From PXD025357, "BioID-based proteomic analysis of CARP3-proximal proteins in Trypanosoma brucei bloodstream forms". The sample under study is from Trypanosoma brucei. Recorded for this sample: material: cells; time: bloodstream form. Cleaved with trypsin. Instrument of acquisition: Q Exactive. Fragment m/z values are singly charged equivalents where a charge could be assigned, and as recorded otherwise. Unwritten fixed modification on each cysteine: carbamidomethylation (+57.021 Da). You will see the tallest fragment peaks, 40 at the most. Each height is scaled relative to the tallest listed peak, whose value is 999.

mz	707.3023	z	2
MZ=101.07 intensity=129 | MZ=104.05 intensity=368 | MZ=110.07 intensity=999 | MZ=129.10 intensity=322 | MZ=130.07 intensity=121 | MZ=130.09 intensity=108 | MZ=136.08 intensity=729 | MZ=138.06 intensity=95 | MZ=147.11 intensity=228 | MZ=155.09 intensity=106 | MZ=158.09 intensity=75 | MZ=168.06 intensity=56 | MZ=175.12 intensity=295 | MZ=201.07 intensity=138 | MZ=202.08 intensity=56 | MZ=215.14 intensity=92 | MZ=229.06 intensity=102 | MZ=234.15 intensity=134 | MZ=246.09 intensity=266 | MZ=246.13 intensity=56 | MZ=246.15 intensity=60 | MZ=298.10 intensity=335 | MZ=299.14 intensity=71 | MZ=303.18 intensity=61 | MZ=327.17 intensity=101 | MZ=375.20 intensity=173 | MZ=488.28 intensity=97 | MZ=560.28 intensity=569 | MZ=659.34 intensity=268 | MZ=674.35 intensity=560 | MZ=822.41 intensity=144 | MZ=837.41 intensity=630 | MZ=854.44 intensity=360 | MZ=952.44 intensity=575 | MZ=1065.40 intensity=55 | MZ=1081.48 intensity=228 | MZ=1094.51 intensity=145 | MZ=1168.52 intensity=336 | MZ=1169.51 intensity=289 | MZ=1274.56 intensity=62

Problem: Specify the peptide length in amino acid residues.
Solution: 12 residues.

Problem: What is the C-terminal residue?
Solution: Arginine, i.e. R.

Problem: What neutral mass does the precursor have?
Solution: The m/z less the proton mass (1.00728), all multiplied by 2, is 1412.590 Da.

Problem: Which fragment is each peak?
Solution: M immonium at 104.05, Y immonium at 136.08, y1-NH3+ at 158.09, y1+ at 175.12, int. NS at 202.08, b2-NH3+ at 229.06, b2+ at 246.09, y3+ at 375.20, y4+ at 488.28, y6+ at 674.35, y7+ at 837.41, y8+ at 952.44, y9+ at 1081.48, y10+ at 1168.52

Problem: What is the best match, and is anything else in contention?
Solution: MNSEDYGELAER, probability 0.99

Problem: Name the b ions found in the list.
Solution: b2.

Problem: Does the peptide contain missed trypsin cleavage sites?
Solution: The peptide contains none.

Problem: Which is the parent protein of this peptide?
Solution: FG-GAP repeat protein, putative (Tb11.01.7770, Q381H5), residues 303 to 314.

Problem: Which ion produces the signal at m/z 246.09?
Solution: m/z: 246.09 | Ion: b2+ | Description: the first 2 residues (MN), charge 1+